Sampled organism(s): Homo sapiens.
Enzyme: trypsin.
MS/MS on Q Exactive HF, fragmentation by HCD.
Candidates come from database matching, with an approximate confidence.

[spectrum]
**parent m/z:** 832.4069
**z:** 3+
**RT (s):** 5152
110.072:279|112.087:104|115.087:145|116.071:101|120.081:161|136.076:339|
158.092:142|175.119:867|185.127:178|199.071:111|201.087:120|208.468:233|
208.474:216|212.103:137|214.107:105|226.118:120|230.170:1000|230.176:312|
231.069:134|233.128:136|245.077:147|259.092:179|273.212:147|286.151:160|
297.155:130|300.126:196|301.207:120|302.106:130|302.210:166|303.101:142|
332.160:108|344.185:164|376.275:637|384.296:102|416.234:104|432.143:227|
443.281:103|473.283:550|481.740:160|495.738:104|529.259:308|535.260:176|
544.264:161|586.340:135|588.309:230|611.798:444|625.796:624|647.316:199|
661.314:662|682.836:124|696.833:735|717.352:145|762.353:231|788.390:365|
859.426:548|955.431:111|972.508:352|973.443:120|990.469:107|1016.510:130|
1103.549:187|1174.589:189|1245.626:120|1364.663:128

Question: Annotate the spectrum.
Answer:
y1 +R: 175.119
y4 +VAQ: 473.283
y5 +D: 588.309
y6 +Q(+0.98): 717.352
y7 +A: 788.390
y8 +A: 859.426
y9 +L: 972.508
y10 +M: 1103.549
y11 +A: 1174.589
y12 +A: 1245.626
b1 +(+229.16)-A: 301.207
b2 +D: 416.234
b4^2 +RD: 344.185
b7 +ESS: 990.469
b7^2: 495.738
b8^2 +P: 544.264
b9^2 +Y: 625.796
b10^2 +A: 661.314
b11^2 +A: 696.833
b12^2 +M: 762.353
y1-NH3: 158.092
y2-NH3: 286.151
b7-NH3: 973.443
b8-H2O^2: 535.260
a1: 273.212
internal-LA: 185.127
internal-AQ(+0.98): 201.087
internal-DE: 245.077
internal-PYA: 332.160
Imm-R-NH3: 112.087
Imm-Y: 136.076
whole tag: 230.170

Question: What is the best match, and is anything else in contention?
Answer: (+229.16)-ADRDESSPYAAMLAAQ(+0.98)DVAQR
Posterior probability: 99%